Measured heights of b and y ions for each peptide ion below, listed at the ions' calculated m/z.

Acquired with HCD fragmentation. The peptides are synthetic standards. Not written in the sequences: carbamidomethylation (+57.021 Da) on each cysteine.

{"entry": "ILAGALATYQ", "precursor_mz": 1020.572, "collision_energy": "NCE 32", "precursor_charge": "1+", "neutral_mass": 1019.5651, "masses": [147.076, 227.175, 298.213, 310.140, 355.234, 411.187, 426.271, 482.225, 539.355, 610.392, 711.440], "heights": [29, 12, 11, 31, 20, 5, 100, 5, 30, 13, 6], "ann": ["y1", "b2", "b3", "y2", "b4", "y3", "b5", "y4", "b6", "b7", "b8"]}

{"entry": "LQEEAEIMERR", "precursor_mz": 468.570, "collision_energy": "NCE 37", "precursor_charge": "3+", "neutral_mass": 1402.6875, "masses": [166.114, 175.119, 242.150, 296.155, 331.220, 352.697, 371.193, 417.219, 452.737, 460.263, 517.258, 581.780, 591.303, 645.809, 704.387, 833.430, 904.467, 1033.510], "heights": [13, 69, 20, 7, 27, 41, 3, 16, 63, 5, 51, 100, 12, 32, 9, 5, 5, 2], "ann": ["y2++", "y1", "b2", "y4++", "y2", "y5++", "b3", "y6++", "y7++", "y3", "y8++", "y9++", "y4", "y10++", "y5", "y6", "y7", "y8"]}

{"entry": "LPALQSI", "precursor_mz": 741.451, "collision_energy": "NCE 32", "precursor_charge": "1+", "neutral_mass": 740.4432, "masses": [132.102, 211.144, 219.134, 282.181, 347.193, 395.265, 460.277, 523.324, 610.356, 628.366], "heights": [5, 25, 3, 100, 13, 32, 4, 34, 14, 31], "ann": ["y1", "b2", "y2", "b3", "y3", "b4", "y4", "b5", "b6", "y6"]}

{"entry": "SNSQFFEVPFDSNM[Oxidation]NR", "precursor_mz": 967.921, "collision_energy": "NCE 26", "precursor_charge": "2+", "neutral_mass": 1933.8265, "masses": [202.082, 289.114, 417.173, 564.241, 637.272, 711.310, 752.299, 840.352, 899.368, 939.421, 996.420, 1095.489, 1224.531, 1371.600, 1518.668], "heights": [4, 2, 4, 7, 6, 3, 3, 6, 1, 9, 100, 17, 11, 9, 4], "ann": ["b2", "b3", "b4", "b5", "y5", "b6", "y6", "b7", "y7", "b8", "y8", "y9", "y10", "y11", "y12"]}

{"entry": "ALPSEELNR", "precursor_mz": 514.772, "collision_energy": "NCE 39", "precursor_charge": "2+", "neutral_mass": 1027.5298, "masses": [175.119, 185.128, 289.162, 402.246, 422.712, 531.289, 660.331, 747.363, 844.416], "heights": [12, 7, 4, 14, 17, 21, 31, 100, 44], "ann": ["y1", "b2", "y2", "y3", "y7++", "y4", "y5", "y6", "y7"]}

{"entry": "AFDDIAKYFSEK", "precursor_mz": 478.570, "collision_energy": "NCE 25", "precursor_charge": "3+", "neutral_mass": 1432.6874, "masses": [147.113, 219.113, 363.187, 436.729, 493.271, 510.256, 550.785, 608.298, 673.319, 681.832, 801.414, 872.451], "heights": [2, 9, 2, 2, 6, 2, 10, 100, 7, 49, 4, 7], "ann": ["y1", "b2", "y3", "y7++", "y8++", "y4", "y9++", "y10++", "y5", "y11++", "y6", "y7"]}

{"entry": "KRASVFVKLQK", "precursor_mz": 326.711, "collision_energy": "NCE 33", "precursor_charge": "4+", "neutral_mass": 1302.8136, "masses": [147.113, 258.679, 271.674, 275.171, 308.213, 381.747, 388.255, 443.272, 516.350, 542.341, 615.419, 689.409, 762.487, 788.478], "heights": [71, 5, 5, 38, 14, 10, 100, 14, 71, 24, 29, 24, 5, 14], "ann": ["y1", "y4++", "b5++", "y2", "y5++", "y6++", "y3", "b4", "y4", "b5", "y5", "b6", "y6", "b7"]}

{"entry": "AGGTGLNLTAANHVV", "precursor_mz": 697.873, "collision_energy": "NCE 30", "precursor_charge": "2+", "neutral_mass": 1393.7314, "masses": [129.066, 186.087, 217.155, 287.135, 344.156, 354.214, 457.241, 468.257, 539.294, 571.283, 589.799, 605.333, 610.331, 684.367, 711.378, 785.415, 824.462, 856.452, 938.505, 1051.589, 1108.611, 1178.591], "heights": [8, 15, 6, 18, 18, 26, 19, 21, 31, 9, 16, 5, 42, 11, 100, 5, 47, 3, 88, 21, 36, 3], "ann": ["b2", "b3", "y2", "b4", "b5", "y3", "b6", "y4", "y5", "b7", "b13++", "y12++", "y6", "b8", "y7", "b9", "y8", "b10", "y9", "y10", "y11", "b13"]}

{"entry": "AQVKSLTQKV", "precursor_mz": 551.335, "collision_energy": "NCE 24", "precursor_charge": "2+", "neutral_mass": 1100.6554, "masses": [118.086, 200.103, 246.181, 299.171, 374.240, 427.266, 428.748, 451.787, 475.287, 492.795, 514.298, 515.816, 588.372, 627.382, 675.404, 728.430, 803.499, 856.489, 902.567, 984.584], "heights": [2, 100, 52, 43, 9, 6, 2, 32, 23, 55, 6, 11, 6, 18, 42, 21, 45, 74, 53, 2], "ann": ["y1", "b2", "y2", "b3", "y3", "b4", "b8++", "y8++", "y4", "b9++", "b5", "y9++", "y5", "b6", "y6", "b7", "y7", "b8", "y8", "b9"]}

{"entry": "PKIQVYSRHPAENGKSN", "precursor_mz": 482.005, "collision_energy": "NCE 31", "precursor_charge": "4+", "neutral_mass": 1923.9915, "masses": [133.061, 220.093, 226.155, 339.239, 348.188, 370.545, 405.209, 408.696, 426.575, 467.298, 469.589, 477.225, 486.785, 507.604, 519.252, 526.611, 555.314, 567.289, 598.792, 609.987, 639.359, 648.295, 680.324, 703.881, 729.858, 789.413, 793.887], "heights": [62, 20, 18, 5, 9, 7, 27, 55, 12, 5, 16, 16, 11, 5, 16, 7, 100, 27, 20, 32, 7, 21, 18, 7, 14, 12, 12], "ann": ["y1", "y2", "b2", "b3", "y3", "b9+++", "y4", "y8++", "b11+++", "b4", "b12+++", "y9++", "b8++", "b13+++", "y5", "b14+++", "b9++", "y15+++", "y11++", "y16+++", "b11++", "y6", "y12++", "b12++", "y13++", "b14++", "y14++"]}

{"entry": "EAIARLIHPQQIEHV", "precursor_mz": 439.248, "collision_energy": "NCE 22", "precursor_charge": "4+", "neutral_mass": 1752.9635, "masses": [118.086, 255.145, 384.188, 425.725, 457.261, 457.602, 480.941, 497.272, 518.635, 542.314, 550.796, 565.327, 607.338, 625.330, 850.442], "heights": [4, 3, 6, 19, 16, 12, 100, 5, 40, 9, 3, 7, 4, 2, 2], "ann": ["y1", "y2", "y3", "y7++", "y11+++", "b12+++", "y12+++", "y4", "y13+++", "y14+++", "y9++", "b10++", "y10++", "y5", "y7"]}